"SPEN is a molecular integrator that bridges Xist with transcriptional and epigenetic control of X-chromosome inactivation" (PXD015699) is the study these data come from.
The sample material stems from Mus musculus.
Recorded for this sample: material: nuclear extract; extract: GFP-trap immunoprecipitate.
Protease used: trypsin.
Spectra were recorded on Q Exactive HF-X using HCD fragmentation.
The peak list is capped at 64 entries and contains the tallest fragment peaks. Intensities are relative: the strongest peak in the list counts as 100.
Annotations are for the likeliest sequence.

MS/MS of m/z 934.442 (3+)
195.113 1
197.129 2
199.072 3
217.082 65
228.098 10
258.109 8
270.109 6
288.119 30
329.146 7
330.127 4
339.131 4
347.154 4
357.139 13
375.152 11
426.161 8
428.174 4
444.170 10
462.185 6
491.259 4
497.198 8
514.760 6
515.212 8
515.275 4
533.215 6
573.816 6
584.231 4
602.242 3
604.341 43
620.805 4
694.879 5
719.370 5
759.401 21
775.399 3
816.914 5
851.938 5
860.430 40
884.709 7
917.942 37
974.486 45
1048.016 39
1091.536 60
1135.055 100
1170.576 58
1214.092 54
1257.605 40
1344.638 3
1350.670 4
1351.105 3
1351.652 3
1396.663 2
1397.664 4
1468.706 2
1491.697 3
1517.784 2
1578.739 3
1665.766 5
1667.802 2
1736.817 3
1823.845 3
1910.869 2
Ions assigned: 491.26 = y5; 604.34 = y6; 719.37 = y7; 573.82 = y11++; 694.88 = y13++; 1517.78 = y14; 759.40 = y14++; 816.91 = y15++; 860.43 = y16++; 917.94 = y17++; 974.49 = y18++; 1048.02 = y19++; 1091.54 = y20++; 1135.06 = y21++; 1170.58 = y22++; 1214.09 = y23++; 1257.61 = y24++; 217.08 = b2; 288.12 = b3; 375.15 = b4; 462.19 = b5; 533.22 = b6; 199.07 = b2-H2O; 270.11 = b3-H2O; 357.14 = b4-H2O; 444.17 = b5-H2O; 515.21 = b6-H2O; 602.24 = b7-H2O; 347.15 = a4
Possible sequences:
1. TDASSASSFLDSDELERTGIDLGTTGR (99%)
Mods: none
Molecular formula: C114H185N33O49
Calculated mass: 2800.2999 Da
Intensity explained: 85%
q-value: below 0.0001
Taxon: Mus musculus
Measured neutral mass: 2800.304 Da
Residues whose order the peaks leave open: T1-D2, L15-E16, R17-I20, G23-R27